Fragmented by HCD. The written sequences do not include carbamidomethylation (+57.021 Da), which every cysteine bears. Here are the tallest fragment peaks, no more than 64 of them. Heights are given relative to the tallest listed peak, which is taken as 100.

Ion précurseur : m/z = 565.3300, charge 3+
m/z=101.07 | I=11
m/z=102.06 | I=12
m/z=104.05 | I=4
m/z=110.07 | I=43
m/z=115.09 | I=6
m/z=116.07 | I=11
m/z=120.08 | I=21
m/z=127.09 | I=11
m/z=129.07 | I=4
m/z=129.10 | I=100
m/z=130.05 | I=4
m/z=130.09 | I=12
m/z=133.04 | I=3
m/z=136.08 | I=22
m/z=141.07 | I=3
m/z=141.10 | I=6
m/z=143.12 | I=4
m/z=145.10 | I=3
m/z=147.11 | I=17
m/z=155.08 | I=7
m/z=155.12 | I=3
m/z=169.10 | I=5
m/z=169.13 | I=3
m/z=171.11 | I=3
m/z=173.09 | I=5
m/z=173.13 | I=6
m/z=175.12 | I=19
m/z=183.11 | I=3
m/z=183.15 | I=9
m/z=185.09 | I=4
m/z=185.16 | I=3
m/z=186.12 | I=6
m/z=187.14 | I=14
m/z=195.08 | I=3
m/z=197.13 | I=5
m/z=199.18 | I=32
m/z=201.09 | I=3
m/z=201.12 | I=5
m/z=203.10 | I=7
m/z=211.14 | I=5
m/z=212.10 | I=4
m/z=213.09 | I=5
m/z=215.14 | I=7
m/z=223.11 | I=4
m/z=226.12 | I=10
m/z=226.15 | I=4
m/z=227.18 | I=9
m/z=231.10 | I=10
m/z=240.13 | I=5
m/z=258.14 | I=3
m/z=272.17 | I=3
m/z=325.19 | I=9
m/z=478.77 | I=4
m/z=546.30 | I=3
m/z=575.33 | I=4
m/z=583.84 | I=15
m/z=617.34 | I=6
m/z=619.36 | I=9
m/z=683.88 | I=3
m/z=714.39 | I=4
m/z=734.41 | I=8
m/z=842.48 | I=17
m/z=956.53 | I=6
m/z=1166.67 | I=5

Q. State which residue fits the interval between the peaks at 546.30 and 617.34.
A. Peak-to-peak difference 71.04; matches alanine (A), residue mass 71.04.

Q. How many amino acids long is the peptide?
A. Residue count: 15.

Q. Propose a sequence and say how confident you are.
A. LLTEAPLNPKANREK
Confidence in the match: 0.90
Competing matches: -

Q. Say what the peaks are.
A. 147.11 -> y1 | 546.30 -> y4 | 617.34 -> y5 | 842.48 -> y7 | 956.53 -> y8 | 478.77 -> y8++ | 1166.67 -> y10 | 583.84 -> y10++ | 619.36 -> y11++ | 683.88 -> y12++ | 227.18 -> b2 | 129.10 -> y1-H2O | 130.09 -> y1-NH3 | 258.14 -> y2-H2O | 575.33 -> y10-NH3++ | 199.18 -> a2 | 325.19 -> internal PLN | 102.06 -> imm. E

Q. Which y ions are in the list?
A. y1, y4, y5, y7, y8, y10, y11 and y12.

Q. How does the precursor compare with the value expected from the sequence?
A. A theoretical m/z of 565.3247 puts the error at +9.4 ppm.

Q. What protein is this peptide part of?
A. Actin, cytoplasmic 2 (ACTG1, P63261), residues 104 to 118 (other genes whose proteins hold it: 9).